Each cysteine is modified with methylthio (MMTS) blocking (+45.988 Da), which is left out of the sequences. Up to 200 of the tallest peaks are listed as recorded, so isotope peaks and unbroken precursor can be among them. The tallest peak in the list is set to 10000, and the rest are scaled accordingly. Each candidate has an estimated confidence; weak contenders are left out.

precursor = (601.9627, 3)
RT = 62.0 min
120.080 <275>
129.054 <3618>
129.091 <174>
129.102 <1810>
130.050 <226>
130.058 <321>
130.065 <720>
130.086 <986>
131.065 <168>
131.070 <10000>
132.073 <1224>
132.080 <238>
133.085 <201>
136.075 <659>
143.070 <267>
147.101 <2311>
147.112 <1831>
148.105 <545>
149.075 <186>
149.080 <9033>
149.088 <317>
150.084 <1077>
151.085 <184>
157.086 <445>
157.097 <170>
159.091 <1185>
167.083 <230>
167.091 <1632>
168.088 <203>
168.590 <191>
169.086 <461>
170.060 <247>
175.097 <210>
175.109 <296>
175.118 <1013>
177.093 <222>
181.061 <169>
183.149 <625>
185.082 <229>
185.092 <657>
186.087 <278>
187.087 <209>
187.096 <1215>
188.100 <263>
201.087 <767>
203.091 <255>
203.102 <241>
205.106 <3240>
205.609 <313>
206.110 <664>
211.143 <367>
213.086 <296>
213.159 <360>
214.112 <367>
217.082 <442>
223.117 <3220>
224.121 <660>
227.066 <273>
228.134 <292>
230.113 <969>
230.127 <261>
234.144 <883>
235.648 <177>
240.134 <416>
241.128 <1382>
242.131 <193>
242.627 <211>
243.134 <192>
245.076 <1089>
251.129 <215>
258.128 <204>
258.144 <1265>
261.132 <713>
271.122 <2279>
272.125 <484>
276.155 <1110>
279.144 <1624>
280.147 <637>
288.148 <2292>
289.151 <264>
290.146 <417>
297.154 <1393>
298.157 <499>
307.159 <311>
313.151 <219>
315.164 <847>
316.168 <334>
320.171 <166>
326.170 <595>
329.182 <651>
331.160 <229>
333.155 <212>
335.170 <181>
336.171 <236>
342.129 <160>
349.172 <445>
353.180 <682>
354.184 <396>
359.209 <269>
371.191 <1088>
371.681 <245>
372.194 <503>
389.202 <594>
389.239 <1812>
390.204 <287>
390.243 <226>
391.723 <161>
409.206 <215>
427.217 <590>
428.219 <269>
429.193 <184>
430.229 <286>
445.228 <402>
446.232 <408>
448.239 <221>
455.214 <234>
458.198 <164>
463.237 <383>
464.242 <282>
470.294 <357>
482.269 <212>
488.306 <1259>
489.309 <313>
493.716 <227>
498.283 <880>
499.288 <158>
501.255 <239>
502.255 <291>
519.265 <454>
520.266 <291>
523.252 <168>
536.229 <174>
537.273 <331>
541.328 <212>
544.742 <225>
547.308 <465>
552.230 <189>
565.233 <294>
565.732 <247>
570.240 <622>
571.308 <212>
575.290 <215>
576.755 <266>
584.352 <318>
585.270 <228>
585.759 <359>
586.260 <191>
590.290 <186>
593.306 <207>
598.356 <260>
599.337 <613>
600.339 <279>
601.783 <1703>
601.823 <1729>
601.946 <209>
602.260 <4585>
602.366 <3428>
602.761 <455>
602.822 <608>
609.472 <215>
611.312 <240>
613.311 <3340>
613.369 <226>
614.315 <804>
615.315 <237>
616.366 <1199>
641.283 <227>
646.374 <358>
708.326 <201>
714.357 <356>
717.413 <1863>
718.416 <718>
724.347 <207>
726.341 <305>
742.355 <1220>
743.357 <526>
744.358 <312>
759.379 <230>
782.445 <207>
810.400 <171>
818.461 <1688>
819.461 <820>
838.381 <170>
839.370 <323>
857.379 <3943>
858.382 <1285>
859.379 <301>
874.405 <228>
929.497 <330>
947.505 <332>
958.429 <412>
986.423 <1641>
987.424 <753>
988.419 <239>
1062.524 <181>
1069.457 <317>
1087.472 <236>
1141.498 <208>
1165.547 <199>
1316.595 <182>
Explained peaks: 129.102 y(1)-H2O; 130.086 y(1)-NH3; 147.112 y(1); 258.144 y(2)-H2O; 271.122 b(2)-NH3; 272.125 b(2)-NH3+i; 276.155 y(2); 288.148 b(2); 289.151 b(2)+i; 307.159 b(5)²⁺; 313.151 internal TTQ-H2O; 326.170 internal PLD; 329.182 internal TQV; 331.160 internal TTQ; 359.209 y(6)²⁺; 371.681 b(6)²⁺; 389.239 y(3); 390.243 y(3)+i; 429.193 b(7)²⁺; 430.229 internal TTQV; 455.214 internal PLDE; 470.294 y(4)-H2O; 482.269 internal RPLD; 488.306 y(4); 489.309 y(4)+i; 493.716 b(8)²⁺; 498.283 b(4); 499.288 b(4)+i; 523.252 y(9)-NH3²⁺; 570.240 internal PLDED; 585.759 b(10)-H2O²⁺; 586.260 b(10)-H2O²⁺+i; 598.356 y(5)-H2O; 599.337 y(5)-NH3; 600.339 y(5)-NH3+i; 613.311 b(5); 614.315 b(5)+i; 615.315 b(5)+2i; 616.366 y(5); 708.326 b(12)²⁺; 714.357 a(6); 717.413 y(6); 718.416 y(6)+i; 724.347 b(6)-H2O; 742.355 b(6); 743.357 b(6)+i; 744.358 b(6)+2i; 818.461 y(7); 819.461 y(7)+i; 839.370 b(7)-H2O; 857.379 b(7); 858.382 b(7)+i; 859.379 b(7)+2i; 929.497 y(8)-H2O; 947.505 y(8); 958.429 a(8); 986.423 b(8); 987.424 b(8)+i; 988.419 b(8)+2i; 1062.524 y(9); 1069.457 b(9)-H2O; 1087.472 b(9)
Interpretation: MRPLDEDETTQVLEK [0.99]
Calculated monoisotopic mass: 1802.8720 Da | Error: -3.2 ppm | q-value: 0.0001 | Taxon: Marchantia polymorpha | Observed mass: 1802.866 Da

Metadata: The sample is from Marchantia polymorpha. Protease: trypsin. The peptide ions were fragmented by HCD; the mass spectrometer was Orbitrap Exploris 480.